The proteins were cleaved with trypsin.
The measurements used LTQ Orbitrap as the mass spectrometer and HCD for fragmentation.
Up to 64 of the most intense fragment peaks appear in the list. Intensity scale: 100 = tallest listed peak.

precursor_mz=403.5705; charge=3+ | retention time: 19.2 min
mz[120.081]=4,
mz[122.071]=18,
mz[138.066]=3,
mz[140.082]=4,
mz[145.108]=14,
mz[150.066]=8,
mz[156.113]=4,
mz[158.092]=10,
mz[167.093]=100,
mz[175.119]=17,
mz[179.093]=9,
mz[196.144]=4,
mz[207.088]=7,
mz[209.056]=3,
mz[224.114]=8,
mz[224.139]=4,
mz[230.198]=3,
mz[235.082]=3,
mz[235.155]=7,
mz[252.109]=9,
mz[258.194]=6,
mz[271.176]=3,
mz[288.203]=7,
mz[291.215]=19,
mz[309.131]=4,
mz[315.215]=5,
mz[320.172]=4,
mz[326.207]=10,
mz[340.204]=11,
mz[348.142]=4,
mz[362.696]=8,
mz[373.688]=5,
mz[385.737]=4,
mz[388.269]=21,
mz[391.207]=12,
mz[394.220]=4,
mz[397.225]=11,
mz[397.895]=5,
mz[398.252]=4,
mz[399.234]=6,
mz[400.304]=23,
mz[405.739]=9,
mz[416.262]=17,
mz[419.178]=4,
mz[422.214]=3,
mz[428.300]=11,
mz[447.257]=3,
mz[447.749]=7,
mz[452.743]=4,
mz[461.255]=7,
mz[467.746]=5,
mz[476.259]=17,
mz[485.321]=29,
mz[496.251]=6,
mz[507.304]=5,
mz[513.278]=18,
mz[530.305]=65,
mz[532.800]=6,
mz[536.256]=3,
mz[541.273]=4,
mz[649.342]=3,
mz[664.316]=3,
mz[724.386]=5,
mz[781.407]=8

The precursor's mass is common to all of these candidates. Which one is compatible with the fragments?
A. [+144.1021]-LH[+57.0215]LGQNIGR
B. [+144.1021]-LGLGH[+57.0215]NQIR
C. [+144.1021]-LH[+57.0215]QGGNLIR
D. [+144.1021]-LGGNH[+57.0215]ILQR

It is B, [+144.1021]-LGLGH[+57.0215]NQIR. For the b and y ions, the match counts are 3 for A, 17 for B, 5 for C and 7 for D.

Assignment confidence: good
Annotation:
cleaved tag: 145.108
y(1)-NH3: 158.092
y(1): 175.119
int. GH[+57.0215]-CO: 224.114
a(1): 230.198
int. GH[+57.0215]: 252.109
b(1): 258.194
y(2)-NH3: 271.176
y(2): 288.203
int. H[+57.0215]N: 309.131
b(2): 315.215
b(5)++: 340.204
y(5)++: 362.696
y(6)++: 391.207
b(6)++: 397.225
parent-NH3+++: 397.895
y(3)-H2O: 398.252
y(3)-NH3: 399.234
a(3): 400.304
y(3): 416.262
int. GLGH[+57.0215]: 422.214
b(3): 428.300
y(7)++: 447.749
b(7)-NH3++: 452.743
b(7)++: 461.255
y(8)-NH3++: 467.746
y(8)++: 476.259
b(4): 485.321
y(4)-NH3: 513.278
y(4): 530.305
y(5): 724.386
y(6): 781.407